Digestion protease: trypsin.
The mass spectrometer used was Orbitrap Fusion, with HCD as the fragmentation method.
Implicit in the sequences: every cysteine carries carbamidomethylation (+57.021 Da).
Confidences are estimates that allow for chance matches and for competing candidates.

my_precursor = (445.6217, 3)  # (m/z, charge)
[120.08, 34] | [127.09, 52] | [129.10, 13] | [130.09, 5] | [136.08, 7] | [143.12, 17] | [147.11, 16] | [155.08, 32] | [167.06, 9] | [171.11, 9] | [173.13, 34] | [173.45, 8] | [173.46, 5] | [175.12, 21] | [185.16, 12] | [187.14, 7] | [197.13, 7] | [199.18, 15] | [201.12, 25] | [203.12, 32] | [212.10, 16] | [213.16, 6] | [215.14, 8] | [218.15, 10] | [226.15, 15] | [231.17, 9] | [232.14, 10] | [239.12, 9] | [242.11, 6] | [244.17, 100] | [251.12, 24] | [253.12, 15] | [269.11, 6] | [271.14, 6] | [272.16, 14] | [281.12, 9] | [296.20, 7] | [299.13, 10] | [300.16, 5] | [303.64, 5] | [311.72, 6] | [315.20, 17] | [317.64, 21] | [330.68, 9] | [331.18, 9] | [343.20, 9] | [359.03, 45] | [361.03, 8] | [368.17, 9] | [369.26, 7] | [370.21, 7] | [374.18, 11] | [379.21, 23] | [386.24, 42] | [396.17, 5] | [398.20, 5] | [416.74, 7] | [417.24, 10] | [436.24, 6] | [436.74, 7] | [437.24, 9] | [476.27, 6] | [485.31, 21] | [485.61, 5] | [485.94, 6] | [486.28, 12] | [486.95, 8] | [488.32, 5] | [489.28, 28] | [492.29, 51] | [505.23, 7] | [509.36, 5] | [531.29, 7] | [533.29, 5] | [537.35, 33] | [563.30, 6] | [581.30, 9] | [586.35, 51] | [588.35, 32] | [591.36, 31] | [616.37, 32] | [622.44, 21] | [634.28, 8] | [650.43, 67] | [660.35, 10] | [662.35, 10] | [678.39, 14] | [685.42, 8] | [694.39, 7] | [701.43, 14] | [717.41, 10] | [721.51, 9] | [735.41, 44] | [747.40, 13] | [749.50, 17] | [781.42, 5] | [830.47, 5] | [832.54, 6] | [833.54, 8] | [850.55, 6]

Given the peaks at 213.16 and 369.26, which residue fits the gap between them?
The gap comes to 156.10. The residue that fits is arginine (R), residue mass 156.10.

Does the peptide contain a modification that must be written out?
Modifications to report: none.

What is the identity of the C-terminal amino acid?
Lysine, i.e. K.

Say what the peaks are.
y_1 +K 147.11, y_2 +P 244.17, y_3 +A 315.20, y_4 +A 386.24, y_5 +V 485.31, y_6 +T 586.35, y_7 +V 685.42, b_2 +VL 213.16, b_3 +R 369.26, b_5 +PA 537.35, b_6 +L 650.43, b_7 +V 749.50, b_8 +T 850.55, y_1-H2O 129.10, y_1-NH3 130.09, y_2-H2O 226.15, b_8-H2O 832.54, a_2 185.16, a_5 509.36, a_6 622.44, a_7 721.51, TVA internal 272.16, TVAA internal 343.20

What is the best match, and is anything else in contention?
VLRPALVTVAAPK
Certainty: 99%
Alternatives: none

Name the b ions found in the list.
b2, b3, b5, b6, b7 and b8.

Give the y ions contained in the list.
y1, y2, y3, y4, y5, y6 and y7.

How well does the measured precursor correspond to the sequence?
-1.0 ppm, based on a calculated m/z of 445.6221.

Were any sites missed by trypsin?
Missed sites: 0.